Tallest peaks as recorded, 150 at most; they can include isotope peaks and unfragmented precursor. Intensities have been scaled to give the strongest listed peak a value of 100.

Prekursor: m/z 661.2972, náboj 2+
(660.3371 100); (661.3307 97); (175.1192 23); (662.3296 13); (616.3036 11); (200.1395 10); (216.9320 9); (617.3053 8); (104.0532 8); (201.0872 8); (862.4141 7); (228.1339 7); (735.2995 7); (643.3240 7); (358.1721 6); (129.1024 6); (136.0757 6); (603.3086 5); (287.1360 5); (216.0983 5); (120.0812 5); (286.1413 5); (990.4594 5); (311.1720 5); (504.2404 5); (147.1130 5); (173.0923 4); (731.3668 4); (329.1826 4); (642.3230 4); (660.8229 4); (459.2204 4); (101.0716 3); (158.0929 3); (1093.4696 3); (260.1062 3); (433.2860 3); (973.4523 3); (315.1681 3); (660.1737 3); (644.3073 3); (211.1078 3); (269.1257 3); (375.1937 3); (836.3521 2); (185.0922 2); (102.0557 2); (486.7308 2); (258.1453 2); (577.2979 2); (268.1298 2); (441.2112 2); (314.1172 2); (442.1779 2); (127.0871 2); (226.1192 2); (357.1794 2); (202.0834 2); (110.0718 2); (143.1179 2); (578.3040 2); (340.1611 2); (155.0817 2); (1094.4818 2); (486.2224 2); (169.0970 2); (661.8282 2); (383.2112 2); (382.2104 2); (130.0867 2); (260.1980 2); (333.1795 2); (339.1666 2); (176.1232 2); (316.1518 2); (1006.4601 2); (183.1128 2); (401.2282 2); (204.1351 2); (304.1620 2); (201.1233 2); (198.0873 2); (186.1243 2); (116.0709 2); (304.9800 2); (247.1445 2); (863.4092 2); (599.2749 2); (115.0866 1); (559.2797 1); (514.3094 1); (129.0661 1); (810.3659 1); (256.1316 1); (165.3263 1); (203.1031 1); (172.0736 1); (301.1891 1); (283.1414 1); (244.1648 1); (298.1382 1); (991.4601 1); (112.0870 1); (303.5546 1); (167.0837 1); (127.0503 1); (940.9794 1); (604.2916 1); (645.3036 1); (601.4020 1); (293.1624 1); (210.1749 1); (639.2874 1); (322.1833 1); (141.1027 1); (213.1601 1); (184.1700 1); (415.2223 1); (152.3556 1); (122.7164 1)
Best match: EAMQMQVEAER [0.99]
Modified residues: none
Mass error: -0.3 ppm
Intensity explained: 20%
Cleavages seen: 9 of 10
Stretches of unproven order: E1-A2
Explained peaks: 175.1192 -> y1+ +R, 304.1620 -> y2+ +E, 375.1937 -> y3+ +A, 504.2404 -> y4+ +E, 603.3086 -> y5+ +V, 731.3668 -> y6+ +Q, 862.4141 -> y7+ +M, 990.4594 -> y8+ +Q, 201.0872 -> b2+ +EA, 158.0929 -> y1-NH3+, 287.1360 -> y2-NH3+, 358.1721 -> y3-NH3+, 486.2224 -> y4-H2O+, 357.1794 -> y6-H2O++, 973.4523 -> y8-NH3+, 486.7308 -> y8-H2O++, 314.1172 -> b3-H2O+, 442.1779 -> b4-H2O+, 102.0557 -> a1+, 173.0923 -> a2+, 101.0716 -> imm Q, 104.0532 -> imm M, 112.0870 -> imm R-NH3, 176.1232 -> y1+ iso1, 991.4601 -> y8+ iso1

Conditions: Digested with trypsin. Mass spectrometer Q Exactive HF-X, fragmentation HCD.